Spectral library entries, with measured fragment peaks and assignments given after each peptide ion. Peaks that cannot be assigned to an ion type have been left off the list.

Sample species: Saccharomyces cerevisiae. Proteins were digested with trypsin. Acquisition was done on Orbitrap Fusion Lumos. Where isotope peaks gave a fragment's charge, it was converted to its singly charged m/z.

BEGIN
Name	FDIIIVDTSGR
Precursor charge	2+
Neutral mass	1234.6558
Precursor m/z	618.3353
| m/z | Abundance (%) | Ion |
| :-: | :-: | :-: |
| 235.107 | 17 | a2 |
| 263.102 | 25 | b2 |
| 376.186 | 39 | b3 |
| 535.244 | 27 | y5 |
| 634.313 | 61 | y6 |
| 747.396 | 100 | y7 |
| 843.459 | 35 | y8-NH3 |
| 860.479 | 63 | y8 |
| 973.559 | 16 | y9 |
END
Reliability: good